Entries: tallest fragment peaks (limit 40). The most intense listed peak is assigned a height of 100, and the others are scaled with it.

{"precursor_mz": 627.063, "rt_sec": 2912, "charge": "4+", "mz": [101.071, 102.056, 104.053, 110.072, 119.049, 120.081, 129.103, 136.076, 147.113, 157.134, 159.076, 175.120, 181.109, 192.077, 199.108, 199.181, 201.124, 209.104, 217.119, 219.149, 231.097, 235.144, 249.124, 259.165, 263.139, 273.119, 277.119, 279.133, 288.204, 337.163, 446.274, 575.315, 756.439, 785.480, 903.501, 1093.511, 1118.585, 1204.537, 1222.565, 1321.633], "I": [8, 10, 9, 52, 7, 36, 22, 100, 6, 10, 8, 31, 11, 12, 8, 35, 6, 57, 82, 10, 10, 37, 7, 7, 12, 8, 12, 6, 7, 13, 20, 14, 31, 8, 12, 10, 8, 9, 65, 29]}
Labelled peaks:
- y1+ +R, 175.120
- y2+ +L, 288.204
- y4+ +SA, 446.274
- y5+ +E, 575.315
- a2+, 199.181
- int TGN, 273.119
- imm(E), 102.056
- imm(H), 110.072
- imm(Y), 136.076
Top hit: IITGNYVLSHHLSGDC[Carbamidomethyl]YESALR
Probability: 60%
Neutral mass: 2504.223 Da

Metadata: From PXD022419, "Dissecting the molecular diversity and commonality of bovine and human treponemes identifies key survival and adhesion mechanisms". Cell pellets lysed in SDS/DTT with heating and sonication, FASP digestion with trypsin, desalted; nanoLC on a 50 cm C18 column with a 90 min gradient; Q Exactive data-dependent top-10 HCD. Protease for the digest: trypsin. Spectra were acquired on Q Exactive.